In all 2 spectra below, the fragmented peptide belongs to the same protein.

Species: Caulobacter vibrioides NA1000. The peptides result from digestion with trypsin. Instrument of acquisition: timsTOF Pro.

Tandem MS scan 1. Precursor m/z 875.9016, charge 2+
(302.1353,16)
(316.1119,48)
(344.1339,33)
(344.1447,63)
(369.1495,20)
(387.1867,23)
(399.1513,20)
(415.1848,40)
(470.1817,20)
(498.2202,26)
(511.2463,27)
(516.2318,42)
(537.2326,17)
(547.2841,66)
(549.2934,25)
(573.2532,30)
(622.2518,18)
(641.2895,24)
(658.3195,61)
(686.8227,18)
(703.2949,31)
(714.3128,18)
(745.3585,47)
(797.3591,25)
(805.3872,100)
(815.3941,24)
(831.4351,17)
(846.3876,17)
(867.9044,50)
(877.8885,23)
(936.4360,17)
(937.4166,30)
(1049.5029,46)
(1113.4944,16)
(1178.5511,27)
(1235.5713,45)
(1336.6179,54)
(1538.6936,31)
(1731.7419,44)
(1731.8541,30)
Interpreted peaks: 302.14 = internal EAT | 316.11 = internal DEA | 344.14 = b3 | 387.19 = a4 | 415.18 = b4 | 498.22 = b5-18 | 511.25 = y4 | 516.23 = b5 | 573.25 = b6 | 641.29 = y5-17 | 658.32 = y5 | 797.36 = b8-18 | 805.39 = y6 | 815.39 = b8 | 936.44 = y7 | 1049.50 = y8 | 1178.55 = y9 | 1235.57 = y10 | 1336.62 = y11
Best match: VDEATGELMFFNYSK
Chance of being right: 99%

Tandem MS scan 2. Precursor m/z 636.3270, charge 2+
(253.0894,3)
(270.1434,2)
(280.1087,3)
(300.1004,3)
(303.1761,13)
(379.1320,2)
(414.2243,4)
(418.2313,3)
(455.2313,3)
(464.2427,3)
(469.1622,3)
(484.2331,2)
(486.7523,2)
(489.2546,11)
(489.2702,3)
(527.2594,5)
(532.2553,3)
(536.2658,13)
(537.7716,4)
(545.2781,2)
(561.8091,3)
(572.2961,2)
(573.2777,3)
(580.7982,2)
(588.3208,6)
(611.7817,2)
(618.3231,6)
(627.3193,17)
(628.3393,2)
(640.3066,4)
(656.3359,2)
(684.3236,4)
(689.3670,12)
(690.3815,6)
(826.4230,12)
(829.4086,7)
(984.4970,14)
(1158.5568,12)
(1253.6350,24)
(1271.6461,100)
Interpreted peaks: 270.14 = b3-18 | 303.18 = y3 | 455.23 = y8-18(2+) | 464.24 = y8(2+) | 484.23 = y9-17(2+) | 489.25 = y4 | 527.26 = y10-18(2+) | 536.27 = y10(2+) | 588.32 = y5 | 627.32 = parent-18(2+) | 656.34 = a7 | 684.32 = b7 | 689.37 = y6 | 826.42 = y7 | 984.50 = y9 | 1158.56 = y11 | 1271.65 = parent
Best match: LSSGTHTVWAGR
Chance of being right: 99%

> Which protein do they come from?
Dioxygenase (CCNA_00815, A0A0H3C6L9).

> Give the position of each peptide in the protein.
VDEATGELMFFNYSK (183-197), LSSGTHTVWAGR (467-478).

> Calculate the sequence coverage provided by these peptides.
In residues: 27 of 483, or 6%.